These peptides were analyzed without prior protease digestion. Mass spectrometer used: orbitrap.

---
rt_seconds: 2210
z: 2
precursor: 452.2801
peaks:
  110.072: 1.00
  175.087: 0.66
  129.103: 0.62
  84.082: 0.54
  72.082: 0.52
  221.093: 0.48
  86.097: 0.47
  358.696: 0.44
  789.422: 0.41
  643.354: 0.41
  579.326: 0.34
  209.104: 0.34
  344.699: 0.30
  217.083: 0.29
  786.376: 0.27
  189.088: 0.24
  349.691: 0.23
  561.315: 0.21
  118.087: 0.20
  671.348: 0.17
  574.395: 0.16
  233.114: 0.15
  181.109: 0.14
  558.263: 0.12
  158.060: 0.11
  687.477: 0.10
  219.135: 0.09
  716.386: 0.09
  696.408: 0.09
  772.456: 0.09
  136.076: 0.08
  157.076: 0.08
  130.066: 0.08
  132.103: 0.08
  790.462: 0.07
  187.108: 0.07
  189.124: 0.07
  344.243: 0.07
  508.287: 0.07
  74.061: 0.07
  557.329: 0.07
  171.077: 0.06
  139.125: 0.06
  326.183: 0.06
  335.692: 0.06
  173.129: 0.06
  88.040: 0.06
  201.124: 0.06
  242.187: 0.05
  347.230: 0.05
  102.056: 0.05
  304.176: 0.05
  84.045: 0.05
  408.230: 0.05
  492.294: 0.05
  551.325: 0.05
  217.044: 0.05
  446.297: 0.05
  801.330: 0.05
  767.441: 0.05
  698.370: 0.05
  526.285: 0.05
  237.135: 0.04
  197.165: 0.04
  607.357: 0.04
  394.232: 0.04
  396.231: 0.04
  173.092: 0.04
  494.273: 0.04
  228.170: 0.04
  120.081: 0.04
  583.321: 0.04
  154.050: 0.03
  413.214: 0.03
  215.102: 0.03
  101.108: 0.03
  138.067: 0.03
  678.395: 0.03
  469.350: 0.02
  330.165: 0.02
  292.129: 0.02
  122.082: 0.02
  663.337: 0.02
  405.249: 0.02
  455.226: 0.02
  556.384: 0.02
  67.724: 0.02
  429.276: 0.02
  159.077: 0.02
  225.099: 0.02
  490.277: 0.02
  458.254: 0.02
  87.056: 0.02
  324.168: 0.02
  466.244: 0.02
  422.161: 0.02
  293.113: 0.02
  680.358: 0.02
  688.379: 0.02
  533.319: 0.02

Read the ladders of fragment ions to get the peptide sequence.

The precursor at m/z 452.2801, charge 2+, has a neutral mass of 902.546 Da.

Start at 19.018 (water plus a proton) and follow the y series from the C-terminus:
y1 132.103: +113.085 = L/I
y2 219.135: +87.032 = S
y3 347.230: +128.095 = K
y4 446.297: +99.067 = V
y5 574.395: +128.098 = K
y6 687.477: +113.082 = L/I
Whole peptide (MH+) minus the last y ion: 216.08 = possibly C + L/I, or D + T, or E + S

For the b series, read from the N-terminus and start from a proton (1.007):
b2 217.083: +216.076 = possibly C + L/I, or D + T, or E + S
b3 330.165: +113.082 = L/I
b5 557.329: +227.164 = possibly K + V
b7 772.456: +215.127 = possibly K + S
Last b -> MH+ - H2O (whole peptide): 113.09 = L/I

Putting the steps together: [216.076 Da]LKVKSL. This is not a full sequence. I and L are not distinguished.

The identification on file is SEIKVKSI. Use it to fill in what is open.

216.076: SE, 216.075 by calculation
The peptide's calculated mass is 902.544 Da.

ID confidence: secure
Fragment ions: y1 +I at 132.103, y2 +S at 219.135, y3 +K at 347.230, y4 +V at 446.297, y5 +K at 574.395, y6 +I at 687.477, y6(2+) at 344.243, b2 +SE at 217.083, b3 +I at 330.165, b5 +KV at 557.329, b7 +KS at 772.456, y2-18 at 201.124, y4-17 at 429.276, y5-18 at 556.384, a2 at 189.088, imm. V at 72.082, imm. E-18 at 84.045, imm. K-17 at 84.082, imm. L/I at 86.097, imm. K at 101.108, imm. E at 102.056
Probable second peptide in the scan: HAIGLSHVA/2 at m/z 452.75, with y2 at 189.124, b2 at 209.104, y3 at 326.183, y4 at 413.214, b5 at 492.294, b6 at 579.326, y6 at 583.321, y7 at 696.408, b7 at 716.386, y8 at 767.441